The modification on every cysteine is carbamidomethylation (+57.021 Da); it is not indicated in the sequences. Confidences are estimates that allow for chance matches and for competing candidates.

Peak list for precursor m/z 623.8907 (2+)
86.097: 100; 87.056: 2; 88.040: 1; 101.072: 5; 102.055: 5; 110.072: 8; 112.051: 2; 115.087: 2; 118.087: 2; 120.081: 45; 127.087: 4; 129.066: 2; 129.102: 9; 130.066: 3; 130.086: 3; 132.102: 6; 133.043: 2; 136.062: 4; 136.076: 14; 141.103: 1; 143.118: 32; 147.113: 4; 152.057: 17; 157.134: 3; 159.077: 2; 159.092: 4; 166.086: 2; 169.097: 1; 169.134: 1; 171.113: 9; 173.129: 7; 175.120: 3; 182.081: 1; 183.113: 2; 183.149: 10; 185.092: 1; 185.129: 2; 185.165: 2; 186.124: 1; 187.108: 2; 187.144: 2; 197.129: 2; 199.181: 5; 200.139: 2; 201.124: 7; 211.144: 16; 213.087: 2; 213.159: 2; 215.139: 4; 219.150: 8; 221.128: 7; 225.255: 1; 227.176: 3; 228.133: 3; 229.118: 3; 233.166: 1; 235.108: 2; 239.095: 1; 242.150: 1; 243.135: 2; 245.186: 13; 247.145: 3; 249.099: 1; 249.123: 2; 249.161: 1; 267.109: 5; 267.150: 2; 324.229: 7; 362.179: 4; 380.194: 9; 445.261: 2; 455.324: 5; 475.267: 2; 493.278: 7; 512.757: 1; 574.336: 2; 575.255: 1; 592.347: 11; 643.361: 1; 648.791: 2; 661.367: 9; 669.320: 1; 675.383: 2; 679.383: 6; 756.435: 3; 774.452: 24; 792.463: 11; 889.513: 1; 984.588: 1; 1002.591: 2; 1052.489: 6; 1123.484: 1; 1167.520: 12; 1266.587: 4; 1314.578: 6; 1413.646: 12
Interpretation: EHLLVSIPLLI (almost certain, 99%)
Elemental formula: C60H103N13O15
Monoisotopic mass: 1245.7697 Da
Error: -2.3 ppm
Protein match: Exportin-2 (Cse1l, Q9ERK4)
Organism: Mus musculus
Precursor neutral mass: 1245.767 Da
Peak labels: y(1) 132.102; y(2) 245.186; y(4) 455.324; b(2) 267.109; b(3) 380.194; b(4) 493.278; b(5) 592.347; b(6) 679.383; b(7) 792.463; b(8) 889.513; b(8)^2+ 445.261; b(9) 1002.591; y(2)-18 227.176; b(2)-18 249.099; b(3)-18 362.179; b(4)-18 475.267; b(5)-18 574.336; b(6)-18 661.367; b(7)-18 774.452; b(9)-18 984.588; a(1) 102.055; int VS-18 169.097; int SI-28 173.129; int SI-18 183.113; int IP-28 183.149; int LV-28 185.165; int VS 187.108; int SI 201.124; int IP 211.144; int LV 213.159; int IPL 324.229; L/I immonium 86.097; H immonium 110.072

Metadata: Sample origin: Mus musculus. Recorded for this sample: strain: NOD; material: pancreatic islets. Cleavage enzyme: trypsin. MS/MS acquired on timsTOF. These are deconvoluted peaks, so an ion of higher charge, the precursor included, can appear at its 1+ m/z.